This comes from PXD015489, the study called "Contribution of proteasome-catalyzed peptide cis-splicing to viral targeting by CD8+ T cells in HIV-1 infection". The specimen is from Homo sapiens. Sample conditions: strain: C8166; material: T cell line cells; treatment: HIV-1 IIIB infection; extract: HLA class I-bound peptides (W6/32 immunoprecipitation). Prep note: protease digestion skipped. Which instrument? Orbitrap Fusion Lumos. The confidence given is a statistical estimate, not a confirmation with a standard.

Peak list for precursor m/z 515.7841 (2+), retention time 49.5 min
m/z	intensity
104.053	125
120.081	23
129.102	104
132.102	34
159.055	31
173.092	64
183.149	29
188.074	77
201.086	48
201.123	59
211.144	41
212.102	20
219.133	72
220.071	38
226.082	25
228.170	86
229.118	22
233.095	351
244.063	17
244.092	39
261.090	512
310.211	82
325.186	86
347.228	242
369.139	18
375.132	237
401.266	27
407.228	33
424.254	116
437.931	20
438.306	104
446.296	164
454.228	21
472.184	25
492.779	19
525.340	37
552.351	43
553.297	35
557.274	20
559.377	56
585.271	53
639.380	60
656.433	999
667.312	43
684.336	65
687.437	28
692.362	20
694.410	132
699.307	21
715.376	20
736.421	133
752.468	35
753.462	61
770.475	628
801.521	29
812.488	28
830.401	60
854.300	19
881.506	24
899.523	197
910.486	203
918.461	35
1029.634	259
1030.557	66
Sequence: MENPIVKSL, probability 99%
Bonds covered: 8 of 8
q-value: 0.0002
From protein: Protein PALS2 (PALS2, Q9NZW5)
Residues: 29-37
Protein's organism: Homo sapiens
Observed mass: 1029.554 Da
Order taken from the database: none
Interpreted peaks:
104.053	125	M immonium
120.081	23	?
129.102	104	?
132.102	34	y1
159.055	31	?
173.092	64	?
183.149	29	int PI-CO
188.074	77	?
201.086	48	?
201.123	59	y2-H2O
211.144	41	int PI
212.102	20	int NP
219.133	72	y2
220.071	38	?
226.082	25	int EN-H2O
228.170	86	int VK
229.118	22	?
233.095	351	a2
244.063	17	?
244.092	39	int EN
261.090	512	b2
310.211	82	int PIV
325.186	86	int NPI
347.228	242	y3
369.139	18	?
375.132	237	b3
401.266	27	?
407.228	33	?
424.254	116	int NPIV
437.931	20	?
438.306	104	int PIVK
446.296	164	y4
454.228	21	int ENPI
472.184	25	b4
492.779	19	?
525.340	37	int PIVKS
552.351	43	?
553.297	35	?
557.274	20	a5
559.377	56	y5
585.271	53	b5
639.380	60	?
656.433	999	y6
667.312	43	b6-NH3
684.336	65	b6
687.437	28	?
692.362	20	?
694.410	132	?
699.307	21	?
715.376	20	?
736.421	133	?
752.468	35	y7-H2O
753.462	61	?
770.475	628	y7
801.521	29	?
812.488	28	?
830.401	60	?
854.300	19	?
881.506	24	y8-H2O
899.523	197	y8
910.486	203	?
918.461	35	?
1029.634	259	?
1030.557	66	p